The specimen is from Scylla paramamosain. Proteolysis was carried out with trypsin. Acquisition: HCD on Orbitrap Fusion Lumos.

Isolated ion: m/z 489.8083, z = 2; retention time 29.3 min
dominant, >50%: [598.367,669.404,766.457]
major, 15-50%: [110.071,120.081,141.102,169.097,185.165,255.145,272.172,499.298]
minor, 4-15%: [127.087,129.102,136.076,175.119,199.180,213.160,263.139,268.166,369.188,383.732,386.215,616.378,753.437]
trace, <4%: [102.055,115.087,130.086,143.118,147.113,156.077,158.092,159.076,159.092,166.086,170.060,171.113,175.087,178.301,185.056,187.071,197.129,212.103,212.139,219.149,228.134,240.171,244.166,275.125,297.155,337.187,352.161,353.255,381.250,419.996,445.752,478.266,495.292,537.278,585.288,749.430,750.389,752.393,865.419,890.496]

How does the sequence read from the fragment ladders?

For precursor m/z 489.8083 and charge 2+: neutral mass 977.602 Da.

y series, reading in from the C-terminus, initial value water plus a proton (19.018):
y1 175.119: +156.101 = R
y2 272.172: +97.053 = P
y3 386.215: +114.043 = N
y4 499.298: +113.083 = L/I
y5 598.367: +99.069 = V
y6 669.404: +71.037 = A
y7 766.457: +97.053 = P
Last y -> MH+ (whole peptide): 212.15 = maybe L/I + V; order not shown

b ladder, read from the N-terminal end, beginning with a proton (1.007):
b2 213.160: +212.153 = maybe L/I + V; order not shown
b4 381.250: +168.090 = maybe A + P; order not shown

These steps get as far as [gap 212.153]PAVLNPR, leaving the gaps open. L stands for leucine or isoleucine, which have the same mass.

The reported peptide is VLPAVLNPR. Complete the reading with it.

VL accounts for the 212.153 gap (calc. 212.152).
Peptide mass: 977.602 Da (calculated).

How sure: confident
Fragment ions: {"y6": 669.404, "y7": 766.457, "y5": 598.367, "y4": 499.298, "int(PA)": 169.097, "a2": 185.165, "int(PA-28)": 141.102, "y2-17": 255.145, "y2": 272.172, "y7(2+)": 383.732, "int(PAV)": 268.166, "y1": 175.119, "y3": 386.215, "y3-17": 369.188, "b2": 213.160, "b4": 381.250, "int(PAVLN)": 495.292, "y7-17": 749.430, "y1-17": 158.092, "int(LN)": 228.134, "a4": 353.255, "int(NP)": 212.103, "int(AV-28)": 143.118, "int(AV)": 171.113}